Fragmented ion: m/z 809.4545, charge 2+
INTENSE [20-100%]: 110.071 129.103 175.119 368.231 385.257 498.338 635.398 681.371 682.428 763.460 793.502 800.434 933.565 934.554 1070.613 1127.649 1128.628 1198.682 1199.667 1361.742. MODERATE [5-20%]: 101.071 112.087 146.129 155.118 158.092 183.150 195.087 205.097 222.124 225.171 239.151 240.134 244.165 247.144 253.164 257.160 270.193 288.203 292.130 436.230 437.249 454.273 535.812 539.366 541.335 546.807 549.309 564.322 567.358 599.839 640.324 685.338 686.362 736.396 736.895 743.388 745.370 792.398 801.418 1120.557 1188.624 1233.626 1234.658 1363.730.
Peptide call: KQYAGHGLQHLPLR
Conf.: 0.99
Mods: none; Molecular formula: C73H116N24O18; Organism: Neurospora crassa; Precursor neutral mass: 1616.894 Da; Order taken from the database: K1-Q2, G7-L8
Peak identities: y1 = 175.119, y2 = 288.203, y3 = 385.257, y4 = 498.338, y5 = 635.398, y6 = 763.460, y8 = 933.565, y9 = 1070.613, y9^2 = 535.812, y10 = 1127.649, y10^2 = 564.322, y11 = 1198.682, y11^2 = 599.839, y12 = 1361.742, y12^2 = 681.371, b2 = 257.160, b6 = 685.338, b10 = 1120.557, b11 = 1233.626, y1-NH3 = 158.092, y2-H2O = 270.193, y3-NH3 = 368.231, y13-NH3^2 = 736.895, b2-H2O = 239.151, b2-NH3 = 240.134, parent-H2O^2 = 800.434, int. GH = 195.087, int. QY = 292.130, int. HGLQ = 436.230, Imm-Q = 101.071, Imm-H = 110.071, Imm-R-NH3 = 112.087

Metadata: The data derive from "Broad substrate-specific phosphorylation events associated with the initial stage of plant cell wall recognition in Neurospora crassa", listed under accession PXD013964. Organism: Neurospora crassa. The sample: strain: FGSC 2489; genotype: wild type; medium: Vogel's salts, pre-grown on 2% sucrose; treatment: D-galacturonic acid + L-rhamnose; dose: 1 mM each; time: 2 minute. Cleavage enzyme: trypsin. Spectrometer: Q Exactive.